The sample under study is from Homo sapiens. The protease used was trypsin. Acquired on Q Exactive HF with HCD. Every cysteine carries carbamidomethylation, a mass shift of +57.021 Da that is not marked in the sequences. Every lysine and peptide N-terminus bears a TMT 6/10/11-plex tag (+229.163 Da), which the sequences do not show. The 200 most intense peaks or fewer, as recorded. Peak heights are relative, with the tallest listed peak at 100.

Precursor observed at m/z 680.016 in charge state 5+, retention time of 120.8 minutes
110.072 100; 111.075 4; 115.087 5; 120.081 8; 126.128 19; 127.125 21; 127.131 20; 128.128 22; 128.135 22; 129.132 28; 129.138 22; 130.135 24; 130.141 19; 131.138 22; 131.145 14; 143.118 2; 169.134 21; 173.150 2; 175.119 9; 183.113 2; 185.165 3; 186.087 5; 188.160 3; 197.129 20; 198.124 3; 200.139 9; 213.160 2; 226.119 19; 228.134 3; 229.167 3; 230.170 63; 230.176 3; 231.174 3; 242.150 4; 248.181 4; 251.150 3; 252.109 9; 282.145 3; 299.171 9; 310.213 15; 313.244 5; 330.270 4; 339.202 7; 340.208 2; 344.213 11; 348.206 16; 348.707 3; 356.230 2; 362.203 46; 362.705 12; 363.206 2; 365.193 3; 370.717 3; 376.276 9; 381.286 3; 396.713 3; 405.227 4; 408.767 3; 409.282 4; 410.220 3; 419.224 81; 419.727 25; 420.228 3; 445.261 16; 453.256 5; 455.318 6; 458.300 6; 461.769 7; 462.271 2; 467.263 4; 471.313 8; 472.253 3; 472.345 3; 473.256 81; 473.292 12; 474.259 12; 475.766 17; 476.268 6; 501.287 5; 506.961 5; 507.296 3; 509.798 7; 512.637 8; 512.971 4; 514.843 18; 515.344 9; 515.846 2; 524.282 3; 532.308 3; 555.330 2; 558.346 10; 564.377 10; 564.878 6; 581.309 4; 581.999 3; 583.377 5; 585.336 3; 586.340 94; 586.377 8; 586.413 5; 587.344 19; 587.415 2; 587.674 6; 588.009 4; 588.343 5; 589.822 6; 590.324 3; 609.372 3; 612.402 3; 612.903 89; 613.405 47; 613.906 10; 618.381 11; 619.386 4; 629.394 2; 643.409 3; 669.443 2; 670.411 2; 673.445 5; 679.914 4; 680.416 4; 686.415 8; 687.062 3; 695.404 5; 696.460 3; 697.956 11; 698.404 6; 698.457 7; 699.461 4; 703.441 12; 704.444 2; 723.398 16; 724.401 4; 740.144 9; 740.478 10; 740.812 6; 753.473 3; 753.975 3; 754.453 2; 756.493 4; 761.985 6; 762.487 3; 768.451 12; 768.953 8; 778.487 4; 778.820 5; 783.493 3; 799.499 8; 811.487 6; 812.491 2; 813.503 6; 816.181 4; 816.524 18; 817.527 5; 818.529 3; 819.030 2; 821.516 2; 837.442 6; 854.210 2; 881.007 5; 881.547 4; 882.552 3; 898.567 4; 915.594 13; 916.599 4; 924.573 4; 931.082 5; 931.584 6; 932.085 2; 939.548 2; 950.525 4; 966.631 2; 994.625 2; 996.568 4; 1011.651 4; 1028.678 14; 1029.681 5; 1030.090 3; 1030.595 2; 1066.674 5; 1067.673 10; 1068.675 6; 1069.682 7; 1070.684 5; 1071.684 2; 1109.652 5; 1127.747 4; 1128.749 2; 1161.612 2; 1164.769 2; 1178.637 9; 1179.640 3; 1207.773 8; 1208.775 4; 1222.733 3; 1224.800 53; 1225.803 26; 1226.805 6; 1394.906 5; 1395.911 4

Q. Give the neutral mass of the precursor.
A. The calculation (m/z − 1.00728) × 5 returns 3395.044 Da.

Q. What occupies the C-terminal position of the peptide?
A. Arginine, written R.

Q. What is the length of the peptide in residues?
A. The peptide is 24 residues long.

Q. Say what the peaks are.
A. 175.119: y1 +R, 703.441: y4 +GNK, 816.524: y5 +L, 408.767: y5++, 915.594: y6 +V, 458.300: y6++, 1028.678: y7 +L, 514.843: y7++, 1127.747: y8 +V, 564.377: y8++, 1224.800: y9 +P, 612.903: y9++, 669.443: y10++ +I, 1394.906: y11 +G, 697.956: y11++, 761.985: y12++ +Q, 931.082: y15++ +PQL, 740.144: y16+++ +K, 778.487: y17+++ +D, 816.181: y18+++ +L, 344.213: b1 +N, 473.256: b2 +E, 586.340: b3 +L, 723.398: b4 +H, 362.203: b4++, 837.442: b5 +N, 419.224: b5++, 950.525: b6 +L, 475.766: b6++, 532.308: b7++ +L, 1178.637: b8 +D, 589.822: b8++, 768.451: b9++ +K, 512.637: b9+++, 881.007: b11++ +PQ, 1030.090: b14++ +LQG, 687.062: b14+++, 629.394: y3-NH3, 686.415: y4-NH3, 799.499: y5-NH3, 898.567: y6-NH3, 1011.651: y7-NH3, 1207.773: y9-NH3, 753.473: y12-NH3++, 410.220: b5-H2O++, 1161.612: b8-NH3, 581.309: b8-NH3++, 445.261: a2, 558.346: a3, 695.404: a4, 169.134: internal-PV-CO, 185.165: internal-VL-CO, 186.087: internal-QG, 197.129: internal-PV, 198.124: internal-PQ-CO, 200.139: internal-NL-CO, 213.160: internal-VL, 226.119: internal-PQ, 228.134: internal-NL, 242.150: internal-QL, 251.150: internal-LH, 252.109: internal-HN, 299.171: internal-LQG, 310.213: internal-IPV, 339.202: internal-PQL, 365.193: internal-LHN, 409.282: internal-PVLV, 455.318: internal-KP, 467.263: internal-PQLQ, 473.292: internal-DK, 524.282: internal-PQLQG, 583.377: internal-KPQ, 586.377: internal-LDK, 696.460: internal-KPQL, 698.404: internal-DKPQ, 699.461: internal-LLDK, 110.072: Imm-H, 230.170: intact tag, 126.128: reporter, 127.125: reporter, 127.131: reporter, 128.128: reporter, 128.135: reporter, 129.132: reporter, 129.138: reporter, 130.135: reporter, 130.141: reporter, 131.138: reporter, 131.145: reporter, 111.075: Imm-H 13C, 231.174: intact tag 13C, 340.208: internal-PQL 13C, 362.705: b4++ 13C, 363.206: b4++ 13C2, 419.727: b5++ 13C, 420.228: b5++ 13C2, 474.259: b2 13C, 476.268: b6++ 13C, 512.971: b9+++ 13C, 515.344: y7++ 13C, 515.846: y7++ 13C2, 564.878: y8++ 13C, 587.344: b3 13C, 590.324: b8++ 13C, 613.405: y9++ 13C, 613.906: y9++ 13C2, 698.457: y11++ 13C, 704.444: y4 13C, 724.401: b4 13C, 740.478: y16+++ 13C, 740.812: y16+++ 13C2, 753.975: y12-NH3++ 13C, 762.487: y12++ 13C, 768.953: b9++ 13C, 778.820: y17+++ 13C, 817.527: y5 13C, 818.529: y5 13C2, 916.599: y6 13C, 931.584: y15++ 13C, 932.085: y15++ 13C2, 1029.681: y7 13C, 1030.595: b14++ 13C, 1128.749: y8 13C, 1179.640: b8 13C, 1208.775: y9-NH3 13C, 1225.803: y9 13C, 1226.805: y9 13C2, 1395.911: y11 13C

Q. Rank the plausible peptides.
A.
#1 NELHNLLDKPQLQGIPVLVLGNKR (confidence 99%)

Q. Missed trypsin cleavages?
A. Yes; the enzyme missed 1, after K23.

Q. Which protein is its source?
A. ADP-ribosylation factor-like protein 8A (ARL8A, Q96BM9), residues 109 to 132; the same sequence is also encoded elsewhere (other genes: 1).

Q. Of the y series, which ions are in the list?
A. y1, y4, y5, y6, y7, y8, y9, y10, y11, y12, y15, y16, y17 and y18.